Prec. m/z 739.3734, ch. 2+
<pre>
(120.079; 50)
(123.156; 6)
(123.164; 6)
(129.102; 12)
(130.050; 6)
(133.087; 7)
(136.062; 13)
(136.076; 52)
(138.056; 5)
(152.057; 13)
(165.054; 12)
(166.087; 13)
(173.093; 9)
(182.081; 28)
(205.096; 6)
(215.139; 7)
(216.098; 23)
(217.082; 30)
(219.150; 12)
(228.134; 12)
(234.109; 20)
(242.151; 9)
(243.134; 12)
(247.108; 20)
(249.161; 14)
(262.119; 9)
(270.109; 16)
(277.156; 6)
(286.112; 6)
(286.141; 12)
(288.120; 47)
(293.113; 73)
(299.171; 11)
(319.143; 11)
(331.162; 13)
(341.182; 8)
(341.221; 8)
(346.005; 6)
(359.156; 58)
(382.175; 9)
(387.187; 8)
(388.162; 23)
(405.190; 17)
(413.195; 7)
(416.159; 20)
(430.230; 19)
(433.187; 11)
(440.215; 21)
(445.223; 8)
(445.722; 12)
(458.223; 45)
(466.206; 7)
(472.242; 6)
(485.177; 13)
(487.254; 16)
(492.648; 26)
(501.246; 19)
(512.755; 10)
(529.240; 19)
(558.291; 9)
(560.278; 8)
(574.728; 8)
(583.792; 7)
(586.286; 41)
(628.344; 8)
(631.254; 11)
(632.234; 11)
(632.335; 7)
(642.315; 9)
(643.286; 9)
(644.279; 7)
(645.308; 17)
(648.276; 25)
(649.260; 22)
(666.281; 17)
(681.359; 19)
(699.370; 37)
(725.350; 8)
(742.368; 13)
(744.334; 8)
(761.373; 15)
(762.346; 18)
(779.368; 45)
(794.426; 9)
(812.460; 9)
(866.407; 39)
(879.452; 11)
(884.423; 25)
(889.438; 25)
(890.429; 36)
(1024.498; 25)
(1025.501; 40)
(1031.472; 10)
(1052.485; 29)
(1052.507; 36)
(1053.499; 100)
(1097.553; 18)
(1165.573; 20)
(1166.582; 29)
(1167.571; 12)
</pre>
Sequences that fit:
- ATDAVQILGGNGFNT - 99%
Modified residues: none
Chemical formula: C63H100N18O23
Mass error: +7.7 ppm
Bond coverage: 9 of 14
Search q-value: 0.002
Protein: Medium-chain specific acyl-CoA dehydrogenase, mitochondrial (ACADM, P11310)
Taxon: Homo sapiens
Measured neutral mass: 1476.732 Da
Order not shown by the fragments: A1-T2, G9-G12, N14-T15
Peaks accounted for: {"120.079": "F immonium", "173.093": "b2", "216.098": "y2-H2O", "217.082": "y2-NH3", "228.134": "int(LGG)", "234.109": "y2", "270.109": "b3-H2O", "286.141": "int(DAV)", "288.120": "b3", "299.171": "int(AVQ)", "319.143": "int(NGF)", "331.162": "a4", "341.221": "int(VQI)", "359.156": "b4", "387.187": "int(TDAV)", "430.230": "a5", "433.187": "int(NGFN)", "440.215": "b5-H2O", "458.223": "b5", "558.291": "a6", "586.286": "b6", "648.276": "y7-H2O", "649.260": "y7-NH3", "666.281": "y7", "681.359": "b7-H2O", "699.370": "b7", "761.373": "y8-H2O", "762.346": "y8-NH3", "779.368": "y8", "812.460": "b8", "1097.553": "b12"}

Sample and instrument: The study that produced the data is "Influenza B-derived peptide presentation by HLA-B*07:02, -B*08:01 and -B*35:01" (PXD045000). The sample comes from Homo sapiens. Sample conditions: strain: C1R.B*35:01; material: B-lymphoblastoid cells; genotype: transfected with HLA-B*35:01; treatment: uninfected; extract: HLA class I peptides immunopurified with W6/32 antibody; fraction: pool 2. Prep note: protease digestion skipped. Source instrument: Q Exactive.